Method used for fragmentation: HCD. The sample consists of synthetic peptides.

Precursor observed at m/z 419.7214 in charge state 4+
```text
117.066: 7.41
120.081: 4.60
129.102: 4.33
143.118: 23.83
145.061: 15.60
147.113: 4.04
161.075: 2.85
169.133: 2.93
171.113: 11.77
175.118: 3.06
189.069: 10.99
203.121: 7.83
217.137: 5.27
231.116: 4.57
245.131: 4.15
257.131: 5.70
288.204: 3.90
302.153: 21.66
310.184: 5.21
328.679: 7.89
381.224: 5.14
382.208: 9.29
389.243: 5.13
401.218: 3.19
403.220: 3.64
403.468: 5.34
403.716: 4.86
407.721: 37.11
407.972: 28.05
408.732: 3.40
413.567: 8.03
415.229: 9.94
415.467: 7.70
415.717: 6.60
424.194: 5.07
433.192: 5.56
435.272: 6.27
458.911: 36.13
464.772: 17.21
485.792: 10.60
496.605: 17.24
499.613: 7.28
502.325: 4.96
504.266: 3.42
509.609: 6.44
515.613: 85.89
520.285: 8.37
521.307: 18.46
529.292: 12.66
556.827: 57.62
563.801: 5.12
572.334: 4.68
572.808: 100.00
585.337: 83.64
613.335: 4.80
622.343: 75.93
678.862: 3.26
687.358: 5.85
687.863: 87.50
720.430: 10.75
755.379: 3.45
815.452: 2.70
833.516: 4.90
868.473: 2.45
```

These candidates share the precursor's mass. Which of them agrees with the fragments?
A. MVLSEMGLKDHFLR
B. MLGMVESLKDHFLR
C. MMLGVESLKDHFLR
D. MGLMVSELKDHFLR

Candidate D. Count of matched b and y ions: 10 for A, 18 for B, 14 for C and 20 for D.

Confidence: 99%
Peak labels: imm F = 120.08; internal GL-28 = 143.12; a2 = 161.08; internal GL = 171.11; y1 = 175.12; b2 = 189.07; internal MV-28 = 203.12; internal LM-28 = 217.14; internal MV = 231.12; internal LM = 245.13; y2 = 288.20; b3 = 302.15; y7^3 = 310.18; y9^3 = 382.21; internal GLMV = 401.22; y10^3 = 415.23; precursor-17^4 = 415.47; precursor-17^4 isotope = 415.72; b4 = 433.19; y3 = 435.27; y11^3 = 458.91; y7^2 = 464.77; y12^3 = 496.61; y13^3 = 515.61; y8-18^2 = 520.29; y8^2 = 529.29; y9-18^2 = 563.80; y4 = 572.33; y9^2 = 572.81; y10-18^2 = 613.34; y10^2 = 622.34; y11-18^2 = 678.86; y5 = 687.36; y11^2 = 687.86; y6 = 815.45